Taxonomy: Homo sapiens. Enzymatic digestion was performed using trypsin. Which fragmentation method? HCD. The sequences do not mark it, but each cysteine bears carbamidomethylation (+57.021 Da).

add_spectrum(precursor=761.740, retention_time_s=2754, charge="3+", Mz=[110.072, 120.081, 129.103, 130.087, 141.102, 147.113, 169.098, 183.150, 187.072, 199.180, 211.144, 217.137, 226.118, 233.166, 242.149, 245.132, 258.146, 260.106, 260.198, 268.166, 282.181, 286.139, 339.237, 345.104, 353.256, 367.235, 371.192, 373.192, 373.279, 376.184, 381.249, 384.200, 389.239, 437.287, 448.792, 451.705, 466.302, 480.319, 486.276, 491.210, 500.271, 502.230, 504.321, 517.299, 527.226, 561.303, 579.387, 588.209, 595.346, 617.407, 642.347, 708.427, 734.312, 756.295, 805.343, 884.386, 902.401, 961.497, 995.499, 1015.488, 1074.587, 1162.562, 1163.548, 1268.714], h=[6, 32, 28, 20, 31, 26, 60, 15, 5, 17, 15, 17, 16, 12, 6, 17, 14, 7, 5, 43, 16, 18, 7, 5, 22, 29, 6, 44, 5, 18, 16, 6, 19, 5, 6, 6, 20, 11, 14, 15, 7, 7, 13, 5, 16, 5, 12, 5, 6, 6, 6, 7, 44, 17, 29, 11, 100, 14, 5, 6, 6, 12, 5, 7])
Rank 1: IPAVVVEKDAVFIPAGWDNDK 0.99
PTMs: none
Explained intensity: 70%
Backbone bonds with an ion: 14 of 20
From protein: Cytoplasmic dynein 1 light intermediate chain 1 (DYNC1LI1, Q9Y6G9)
Protein positions: 311-331
Order taken from the database: I1-P2, K8-V11, G16-W17, N19-D20
Identified fragments:
902.401  y8
169.098  int. PA
734.312  y6
268.166  int. PAV
120.081  Imm-F
141.102  int. PA-28
367.235  int. PAVV
805.343  y7
129.103  y1-18
147.113  y1
353.256  a4
130.087  y1-17
466.302  int. PAVVV
376.184  y3
286.139  int. DAV
381.249  b4
282.181  b3
226.118  int. PAG
527.226  int. PAGWD
211.144  b2
491.210  y4
183.150  a2
258.146  int. EK
579.387  b6
1162.562  y10
884.386  y8-18
480.319  b5
708.427  b7
1015.488  y9
451.705  y8^2
595.346  int. PAVVVE
187.072  int. DA
345.104  int. DND